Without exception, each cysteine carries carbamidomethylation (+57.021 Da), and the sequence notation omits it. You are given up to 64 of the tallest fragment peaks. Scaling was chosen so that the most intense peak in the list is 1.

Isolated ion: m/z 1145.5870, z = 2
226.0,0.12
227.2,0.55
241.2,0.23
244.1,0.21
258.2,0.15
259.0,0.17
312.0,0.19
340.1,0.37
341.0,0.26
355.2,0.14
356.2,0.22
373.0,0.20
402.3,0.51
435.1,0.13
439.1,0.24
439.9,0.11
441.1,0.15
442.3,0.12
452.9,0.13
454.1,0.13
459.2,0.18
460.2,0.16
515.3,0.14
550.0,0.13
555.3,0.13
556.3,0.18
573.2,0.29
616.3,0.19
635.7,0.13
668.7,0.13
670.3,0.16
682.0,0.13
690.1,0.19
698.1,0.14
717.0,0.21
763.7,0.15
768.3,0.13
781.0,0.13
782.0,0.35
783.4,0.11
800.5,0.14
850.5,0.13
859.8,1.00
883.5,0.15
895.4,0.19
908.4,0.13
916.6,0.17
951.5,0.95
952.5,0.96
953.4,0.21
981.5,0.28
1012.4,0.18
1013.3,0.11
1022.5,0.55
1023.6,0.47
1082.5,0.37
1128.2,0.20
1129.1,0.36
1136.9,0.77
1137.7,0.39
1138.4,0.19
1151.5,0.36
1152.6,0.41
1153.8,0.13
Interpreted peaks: y3 +VKR = 402.3, y4 +I = 515.3, y5 +T = 616.3, y8 +PHT = 951.5, y9 +A = 1022.5, y10 +E = 1151.5, y12^2+ +VQ = 690.1, y15^2+ +PEL = 859.8, y16^2+ +N = 916.6, b4 = 459.2, b5 +N = 573.2, b6 +P = 670.3, b3-18 = 312.0, b4-18 = 441.1, b7-17 = 782.0, b8-17 = 895.4, parent-18^2+ = 1136.9
Proposed peptide: EAEENPELVQEAPHTTIVKR, firm, 99%
PTMs: none | Chemical formula: C98H160N28O35 | Calculated mass: 2289.1601 Da | Mass error: -0.3 ppm | Explained intensity: 38% | Cleavages seen: 10 of 19 | From protein: Probable glycine dehydrogenase (decarboxylating) subunit 2 (gcvPB, P54377) | Residues the ladder does not order: E1-E4, E7-L8, V9-Q10, P13-T15, V18-R20

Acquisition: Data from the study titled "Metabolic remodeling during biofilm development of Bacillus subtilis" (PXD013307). Sampled organism(s): Bacillus subtilis subsp. subtilis NCIB 3610 = ATCC 6051 = DSM 10. Conditions of this sample: strain: NCIB 3610; material: pellicle biofilm cells; time: 28 h. The peptides come from proteins digested with trypsin. The fragmentation method was HCD. Fragment m/z values are accurate only to about 0.5.